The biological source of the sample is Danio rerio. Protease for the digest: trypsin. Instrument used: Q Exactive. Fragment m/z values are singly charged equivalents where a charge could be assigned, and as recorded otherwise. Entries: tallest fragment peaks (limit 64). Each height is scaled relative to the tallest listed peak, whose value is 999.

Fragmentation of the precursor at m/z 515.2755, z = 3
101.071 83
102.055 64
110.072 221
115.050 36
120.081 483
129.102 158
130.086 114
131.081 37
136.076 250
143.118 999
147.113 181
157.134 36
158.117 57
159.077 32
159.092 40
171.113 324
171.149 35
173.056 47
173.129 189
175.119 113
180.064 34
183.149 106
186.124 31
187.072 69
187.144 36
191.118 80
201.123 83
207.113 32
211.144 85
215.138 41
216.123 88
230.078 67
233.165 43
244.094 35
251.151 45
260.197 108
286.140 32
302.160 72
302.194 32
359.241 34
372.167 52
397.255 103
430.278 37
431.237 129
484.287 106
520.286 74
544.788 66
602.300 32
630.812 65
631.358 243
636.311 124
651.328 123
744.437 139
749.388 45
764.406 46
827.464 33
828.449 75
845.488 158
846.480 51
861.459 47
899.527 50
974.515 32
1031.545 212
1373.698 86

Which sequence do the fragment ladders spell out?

For the precursor at m/z 515.2755 in charge state 3+, the neutral mass is 1542.805 Da.

y ladder as read from the C-terminus, with water plus a proton (19.018) as the base:
y1 147.113: +128.095 = K
y2 260.197: +113.084 = L/I
y3 397.255: +137.058 = H
y4 484.287: +87.032 = S
y5 631.358: +147.071 = F
y6 744.437: +113.079 = L/I
y7 845.488: +101.051 = T
y8 974.515: +129.027 = E
y9 1031.545: +57.030 = G
y? 1373.698: +342.153 = residues left unassigned
Subtract the last y ion from the whole peptide (MH+): 170.11 = a gap that may be A + V, or G + L/I (this step gives no order)

From these steps alone: <170.11><342.153>GETLFSHLK. Read L as L or I.

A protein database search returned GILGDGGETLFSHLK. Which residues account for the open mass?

GI weighs 170.106, for the gap of 170.11.
LGDG weighs 342.154, for the gap of 342.153.
The whole peptide comes to 1542.804 Da, against 1542.805 measured.

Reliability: 99%
Interpreted peaks: 102.055 is imm. E, 110.072 is imm. H, 115.050 is int GG, 120.081 is imm. F, 129.102 is y1-H2O+, 130.086 is y1-NH3+, 143.118 is a2+, 147.113 is y1+, 159.077 is int GE-CO, 171.113 is b2+, 173.056 is int GD, 187.072 is int GE, 187.144 is int TL-CO, 215.138 is int TL, 230.078 is int GDG, 244.094 is int GGE, 251.151 is int HL, 260.197 is y2+, 286.140 is int LGD, 372.167 is int FSH, 397.255 is y3+, 484.287 is y4+, 544.788 is y10++, 602.300 is y11++, 630.812 is y12++, 631.358 is y5+, 744.437 is y6+, 827.464 is y7-H2O+, 828.449 is y7-NH3+, 845.488 is y7+, 974.515 is y8+, 1031.545 is y9+, 1373.698 is y13+